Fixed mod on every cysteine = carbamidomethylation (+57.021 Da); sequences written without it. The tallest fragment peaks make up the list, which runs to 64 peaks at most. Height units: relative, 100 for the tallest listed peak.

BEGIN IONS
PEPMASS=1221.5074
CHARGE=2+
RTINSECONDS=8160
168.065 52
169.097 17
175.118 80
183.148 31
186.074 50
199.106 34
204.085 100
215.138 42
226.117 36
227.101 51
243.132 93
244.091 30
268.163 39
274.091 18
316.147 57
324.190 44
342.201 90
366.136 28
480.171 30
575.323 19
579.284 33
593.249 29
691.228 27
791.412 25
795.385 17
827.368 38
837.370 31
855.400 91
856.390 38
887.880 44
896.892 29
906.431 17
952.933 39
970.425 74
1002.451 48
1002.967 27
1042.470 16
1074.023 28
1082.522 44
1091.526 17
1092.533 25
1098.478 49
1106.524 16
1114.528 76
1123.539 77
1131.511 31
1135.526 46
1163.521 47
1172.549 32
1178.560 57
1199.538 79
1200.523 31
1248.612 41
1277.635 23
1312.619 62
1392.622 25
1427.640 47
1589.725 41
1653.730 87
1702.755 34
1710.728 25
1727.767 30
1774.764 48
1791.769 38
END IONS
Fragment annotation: 175.12 y1 | 579.28 y4 | 855.40 y6 | 970.43 y7 | 1098.48 y8 | 1199.54 y9 | 1312.62 y10 | 1427.64 y11 | 1653.73 y13 | 827.37 y13²⁺ | 243.13 b2 | 342.20 b3 | 906.43 y7-CH4SO | 1135.53 y9-CH4SO | 1248.61 y10-CH4SO | 1589.73 y13-CH4SO | 324.19 b3-H2O | 215.14 a2
Candidate: ELVLS(ph)S(ph)PEDLTQDFEEM(ox)KR
Probability correct: 99%
Other contenders: none in contention
Modified residues: phosphorylation on S5, phosphorylation on S6 and oxidation on M17
Monoisotopic mass: 2441.0111 Da
Bond coverage: 11 of 18

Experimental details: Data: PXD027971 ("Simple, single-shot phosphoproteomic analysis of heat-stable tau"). The study covers Macaca mulatta and Rattus norvegicus. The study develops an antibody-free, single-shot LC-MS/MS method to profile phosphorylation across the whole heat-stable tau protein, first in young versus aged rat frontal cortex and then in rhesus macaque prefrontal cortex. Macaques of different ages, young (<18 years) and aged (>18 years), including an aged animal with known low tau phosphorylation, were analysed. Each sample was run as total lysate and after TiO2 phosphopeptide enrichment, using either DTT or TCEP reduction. Sample conditions: material: dorsolateral prefrontal cortex; time: 7 years of age; age group: young; extract: heat-stable fraction, TiO2 phosphopeptide enrichment. Cleavage enzyme: trypsin. Data were collected on Q Exactive.